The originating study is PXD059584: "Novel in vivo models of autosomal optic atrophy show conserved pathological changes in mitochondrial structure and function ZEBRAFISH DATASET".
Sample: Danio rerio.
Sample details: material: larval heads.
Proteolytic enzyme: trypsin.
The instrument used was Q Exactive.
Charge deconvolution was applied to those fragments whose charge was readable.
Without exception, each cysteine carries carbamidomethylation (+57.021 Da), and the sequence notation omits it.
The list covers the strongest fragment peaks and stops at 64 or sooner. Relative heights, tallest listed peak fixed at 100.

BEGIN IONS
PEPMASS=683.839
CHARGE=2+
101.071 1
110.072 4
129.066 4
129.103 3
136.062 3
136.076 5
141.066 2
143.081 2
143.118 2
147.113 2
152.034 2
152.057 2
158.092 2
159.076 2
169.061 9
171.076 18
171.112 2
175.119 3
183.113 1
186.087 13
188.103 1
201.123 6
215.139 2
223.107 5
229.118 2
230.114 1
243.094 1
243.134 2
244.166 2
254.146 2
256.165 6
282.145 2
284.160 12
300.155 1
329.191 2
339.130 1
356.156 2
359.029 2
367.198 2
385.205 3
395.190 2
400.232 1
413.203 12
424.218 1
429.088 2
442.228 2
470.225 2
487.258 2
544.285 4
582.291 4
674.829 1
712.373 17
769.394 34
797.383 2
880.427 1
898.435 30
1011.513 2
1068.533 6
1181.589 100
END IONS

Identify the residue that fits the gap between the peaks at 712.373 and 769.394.
Peak-to-peak difference 57.021; matches glycine (G), residue mass 57.021.

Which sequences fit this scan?
GQP(+15.99)GIEGPAGSAGPR 0.90

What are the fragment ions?
m/z 101.07: immonium Q
m/z 129.07: internal AG
m/z 141.07: internal SA-H2O
m/z 143.08: internal P(+15.99)G-CO
m/z 143.12: internal GI-CO
m/z 158.09: a2
m/z 159.08: internal SA
m/z 169.06: b2-NH3
m/z 171.08: internal P(+15.99)G
m/z 171.11: internal GI
m/z 175.12: y1
m/z 186.09: b2
m/z 215.14: internal IE-CO
m/z 243.13: internal IE
m/z 282.15: internal GIE-H2O
m/z 284.16: internal P(+15.99)GI
m/z 300.16: internal GIE
m/z 329.19: y3
m/z 339.13: b4-NH3
m/z 356.16: b4
m/z 385.21: y9++
m/z 400.23: y4
m/z 413.20: internal P(+15.99)GIE
m/z 470.23: internal P(+15.99)GIEG
m/z 487.26: y5
m/z 544.29: y6
m/z 582.29: y13-H2O++
m/z 674.83: prec-H2O++
m/z 712.37: y8
m/z 769.39: y9
m/z 880.43: b10
m/z 898.44: y10
m/z 1011.51: y11
m/z 1068.53: y12
m/z 1181.59: y13

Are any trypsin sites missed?
The peptide contains none.

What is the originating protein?
Collagen, type IX, alpha 1b (col9a1b, B8A4T6), residues 474 to 488.

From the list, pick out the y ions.
y1, y3, y4, y5, y6, y8, y9, y10, y11, y12 and y13.

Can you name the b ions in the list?
b2, b4 and b10.